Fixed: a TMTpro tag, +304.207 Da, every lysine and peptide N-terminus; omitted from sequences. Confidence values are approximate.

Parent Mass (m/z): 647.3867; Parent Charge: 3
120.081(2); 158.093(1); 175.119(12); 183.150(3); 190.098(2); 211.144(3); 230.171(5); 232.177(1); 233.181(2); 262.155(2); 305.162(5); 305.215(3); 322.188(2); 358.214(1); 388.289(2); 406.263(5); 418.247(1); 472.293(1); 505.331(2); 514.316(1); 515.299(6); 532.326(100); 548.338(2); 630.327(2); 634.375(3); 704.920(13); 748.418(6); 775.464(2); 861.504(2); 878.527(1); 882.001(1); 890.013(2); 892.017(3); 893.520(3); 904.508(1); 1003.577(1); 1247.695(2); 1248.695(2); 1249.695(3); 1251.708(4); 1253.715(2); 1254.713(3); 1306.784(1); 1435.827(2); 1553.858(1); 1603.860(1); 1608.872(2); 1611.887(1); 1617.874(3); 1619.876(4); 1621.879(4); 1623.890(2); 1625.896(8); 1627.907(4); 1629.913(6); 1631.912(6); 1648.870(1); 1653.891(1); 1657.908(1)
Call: TVENIKDPLFR
Confidence: 0.99
Precursor error: -0.3 ppm
Share of listed intensity explained: 67%
Protein: Cytoplasmic dynein 1 heavy chain 1 (Dync1h1, Q9JHU4)
Protein's organism: Mus musculus
Neutral mass: 1939.138 Da
Marked peaks: 175.119 is y(1) +R | 322.188 is y(2) +F | 532.326 is y(4) +PL | 1306.784 is y(8) | 1435.827 is y(9) +E | 406.263 is b(1) +T | 505.331 is b(2) +V | 634.375 is b(3) +E | 748.418 is b(4) +N | 861.504 is b(5) +I | 704.920 is b(7)^2 +KD | 158.093 is y(1)-NH3 | 305.162 is y(2)-NH3 | 418.247 is y(3)-NH3 | 514.316 is y(4)-H2O | 515.299 is y(4)-NH3 | 630.327 is y(5)-NH3 | 183.150 is int PL-CO | 211.144 is int PL | 358.214 is int PLF | 548.338 is int KD | 775.464 is int NIKD | 120.081 is imm F | 305.215 is cleaved tag

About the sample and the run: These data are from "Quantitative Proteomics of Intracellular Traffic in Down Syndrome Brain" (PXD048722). The analysed material came from Mus musculus. Conditions of this sample: strain: Ts65Dn x B6C3F1 offspring; material: cerebral cortex synaptic fraction; extract: Triton-insoluble synaptic fraction. Proteins were subjected to digestion with trypsin. Mass spectrometer: Orbitrap Fusion.